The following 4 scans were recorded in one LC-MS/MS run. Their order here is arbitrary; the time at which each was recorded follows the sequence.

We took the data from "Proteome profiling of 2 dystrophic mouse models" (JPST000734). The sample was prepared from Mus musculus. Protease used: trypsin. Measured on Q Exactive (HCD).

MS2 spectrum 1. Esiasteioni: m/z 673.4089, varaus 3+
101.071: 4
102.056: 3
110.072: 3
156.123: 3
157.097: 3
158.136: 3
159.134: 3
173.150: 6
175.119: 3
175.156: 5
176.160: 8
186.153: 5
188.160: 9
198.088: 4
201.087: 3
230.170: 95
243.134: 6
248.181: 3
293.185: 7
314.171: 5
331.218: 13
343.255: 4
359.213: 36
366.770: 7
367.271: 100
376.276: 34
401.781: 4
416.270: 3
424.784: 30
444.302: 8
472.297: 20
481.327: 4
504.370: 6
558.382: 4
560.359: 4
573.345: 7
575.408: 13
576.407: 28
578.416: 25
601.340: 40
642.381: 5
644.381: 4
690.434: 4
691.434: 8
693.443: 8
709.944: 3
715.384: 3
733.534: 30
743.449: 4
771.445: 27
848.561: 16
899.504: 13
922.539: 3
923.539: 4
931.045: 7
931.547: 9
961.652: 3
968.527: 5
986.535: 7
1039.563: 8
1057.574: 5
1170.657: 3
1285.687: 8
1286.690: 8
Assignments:
* 376.276 = y1+ +K(tmt)
* 733.534 = y2+ +K(tmt)
* 367.271 = y2++
* 848.561 = y3+ +N(deam)
* 424.784 = y3++
* 961.652 = y4+ +I
* 481.327 = y4++
* 560.359 = y6++ +SA
* 359.213 = b1+ +(tmt)-E
* 472.297 = b2+ +L
* 601.340 = b3+ +E
* 771.445 = b5+ +AV
* 899.504 = b6+ +Q
* 986.535 = b7+ +S
* 1057.574 = b8+ +A
* 1170.657 = b9+ +I
* 1285.687 = b10+ +N(deam)
* 416.270 = y3-NH3++
* 968.527 = b7-H2O+
* 1039.563 = b8-H2O+
* 331.218 = a1+
* 444.302 = a2+
* 573.345 = a3+
* 743.449 = a5+
* 201.087 = EA internal
* 243.134 = LE internal
* 314.171 = LEA internal
* 101.071 = imm Q
* 102.056 = imm E
* 230.170 = whole tag
* 1286.690 = b10+ 13C
Putative IDs:
#1 (tmt)-ELEAVQSAIN(deam)K(tmt)K(tmt) [very strong, 99%]
RT: 40.5 min

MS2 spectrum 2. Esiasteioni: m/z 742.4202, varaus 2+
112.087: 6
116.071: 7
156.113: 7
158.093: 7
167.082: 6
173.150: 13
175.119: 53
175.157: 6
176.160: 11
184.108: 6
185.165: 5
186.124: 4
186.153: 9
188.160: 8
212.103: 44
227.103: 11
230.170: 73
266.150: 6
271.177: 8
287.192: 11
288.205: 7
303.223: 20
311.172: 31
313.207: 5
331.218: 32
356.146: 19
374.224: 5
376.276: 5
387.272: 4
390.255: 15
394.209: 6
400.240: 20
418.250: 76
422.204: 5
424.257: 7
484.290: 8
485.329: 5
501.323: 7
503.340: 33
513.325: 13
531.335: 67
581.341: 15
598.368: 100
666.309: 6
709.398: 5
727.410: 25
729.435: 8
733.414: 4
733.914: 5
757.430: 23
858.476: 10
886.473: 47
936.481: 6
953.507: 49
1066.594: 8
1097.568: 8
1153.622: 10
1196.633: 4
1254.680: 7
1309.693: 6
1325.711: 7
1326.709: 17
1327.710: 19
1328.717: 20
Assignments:
* 175.119 = y1+ +R
* 288.205 = y2+ +I
* 387.272 = y3+ +V
* 598.368 = y5+ +PN
* 727.410 = y6+ +E
* 953.507 = y8+ +PE
* 1066.594 = y9+ +L
* 1153.622 = y10+ +S
* 331.218 = b1+ +(tmt)-T
* 418.250 = b2+ +S
* 531.335 = b3+ +L
* 757.430 = b5+ +PE
* 886.473 = b6+ +E
* 1097.568 = b8+ +PN
* 1196.633 = b9+ +V
* 158.093 = y1-NH3+
* 271.177 = y2-NH3+
* 484.290 = y4-NH3+
* 581.341 = y5-NH3+
* 709.398 = y6-H2O+
* 936.481 = y8-NH3+
* 400.240 = b2-H2O+
* 513.325 = b3-H2O+
* 303.223 = a1+
* 390.255 = a2+
* 503.340 = a3+
* 729.435 = a5+
* 858.476 = a6+
* 733.414 = precursor-H2O++
* 733.914 = precursor-NH3++
* 184.108 = PN-CO internal
* 212.103 = PN internal
* 227.103 = PE internal
* 311.172 = PNV internal
* 356.146 = PEE internal
* 424.257 = PNVI internal
* 666.309 = PEEPNV internal
* 112.087 = imm R-NH3
* 230.170 = whole tag
Putative IDs:
#1 (tmt)-TSLPEEPNVIR [very strong, 99%]
RT: 40.1 min

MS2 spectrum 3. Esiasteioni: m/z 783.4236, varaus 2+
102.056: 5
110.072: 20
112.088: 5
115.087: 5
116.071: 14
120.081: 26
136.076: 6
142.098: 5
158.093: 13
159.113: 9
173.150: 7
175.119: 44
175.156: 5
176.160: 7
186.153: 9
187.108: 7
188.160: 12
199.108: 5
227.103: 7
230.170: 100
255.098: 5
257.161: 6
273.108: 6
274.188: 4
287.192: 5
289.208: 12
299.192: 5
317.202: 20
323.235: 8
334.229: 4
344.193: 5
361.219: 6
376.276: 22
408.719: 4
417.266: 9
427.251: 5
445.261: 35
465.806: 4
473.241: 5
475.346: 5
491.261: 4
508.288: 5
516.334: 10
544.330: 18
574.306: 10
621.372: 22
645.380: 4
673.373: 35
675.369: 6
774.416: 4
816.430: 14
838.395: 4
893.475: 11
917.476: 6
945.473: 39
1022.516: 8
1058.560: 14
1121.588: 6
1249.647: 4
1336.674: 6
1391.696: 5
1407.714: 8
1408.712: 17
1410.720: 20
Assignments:
* 175.119 = y1+ +R
* 274.188 = y2+ +V
* 361.219 = y3+ +S
* 508.288 = y4+ +F
* 621.372 = y5+ +L
* 893.475 = y7+ +E(me)E
* 1022.516 = y8+ +E
* 1121.588 = y9+ +V
* 1249.647 = y10+ +Q
* 317.202 = b1+ +(tmt)-S
* 445.261 = b2+ +Q
* 544.330 = b3+ +V
* 673.373 = b4+ +E
* 816.430 = b5+ +E(me)
* 945.473 = b6+ +E
* 1058.560 = b7+ +L
* 158.093 = y1-NH3+
* 257.161 = y2-NH3+
* 344.193 = y3-NH3+
* 491.261 = y4-NH3+
* 427.251 = b2-H2O+
* 289.208 = a1+
* 417.266 = a2+
* 516.334 = a3+
* 645.380 = a4+
* 917.476 = a6+
* 774.416 = precursor-H2O++
* 159.113 = SV-CO internal
* 187.108 = SV internal
* 255.098 = EE(me)-H2O internal
* 273.108 = EE(me) internal
* 102.056 = imm E
* 112.088 = imm R-NH3
* 120.081 = imm F
* 230.170 = whole tag
Putative IDs:
#1 (tmt)-SQVEE(me)ELFSVR [strong, 90%]
RT: 50.5 min

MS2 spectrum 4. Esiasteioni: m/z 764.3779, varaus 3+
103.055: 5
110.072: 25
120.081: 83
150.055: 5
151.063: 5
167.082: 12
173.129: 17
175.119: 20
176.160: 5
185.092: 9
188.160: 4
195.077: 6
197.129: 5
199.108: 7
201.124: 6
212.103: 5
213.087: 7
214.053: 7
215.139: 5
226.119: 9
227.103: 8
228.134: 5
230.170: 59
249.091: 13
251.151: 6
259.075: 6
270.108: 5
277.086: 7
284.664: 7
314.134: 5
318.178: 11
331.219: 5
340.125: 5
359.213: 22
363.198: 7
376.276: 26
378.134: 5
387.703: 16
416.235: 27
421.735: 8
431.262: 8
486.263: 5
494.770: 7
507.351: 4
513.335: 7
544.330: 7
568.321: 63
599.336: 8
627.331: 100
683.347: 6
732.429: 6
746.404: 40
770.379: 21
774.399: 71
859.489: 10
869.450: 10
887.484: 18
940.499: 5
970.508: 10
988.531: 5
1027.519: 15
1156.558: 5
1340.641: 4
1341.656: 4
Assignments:
* 175.119 = y1+ +R
* 318.178 = y2+ +E(me)
* 431.262 = y3+ +I
* 568.321 = y4+ +H
* 284.664 = y4++
* 683.347 = y5+ +D
* 770.379 = y6+ +S
* 869.450 = y7+ +V
* 1027.519 = y9+ +GT
* 1156.558 = y10+ +E
* 359.213 = b1+ +(tmt)-E
* 416.235 = b2+ +G
* 627.331 = b4+ +PN
* 774.399 = b5+ +F
* 887.484 = b6+ +I
* 988.531 = b7+ +T
* 1340.641 = y12-CH4SO+
* 331.219 = a1+
* 599.336 = a4+
* 746.404 = a5+
* 859.489 = a6+
* 173.129 = TV-CO internal
* 197.129 = IT-H2O internal
* 201.124 = TV internal
* 212.103 = PN internal
* 215.139 = IT internal
* 249.091 = TM(ox) internal
* 251.151 = HI internal
* 259.075 = M(ox)E-H2O internal
* 277.086 = M(ox)E internal
* 340.125 = SDH internal
* 378.134 = TM(ox)E internal
* 110.072 = imm H
* 120.081 = imm F
* 230.170 = whole tag
* 1341.656 = y12-CH4SO+ 13C
Putative IDs:
#1 (tmt)-EGPNFITM(ox)EGTVSDHIE(me)R [strong, 90%]
RT: 42.2 min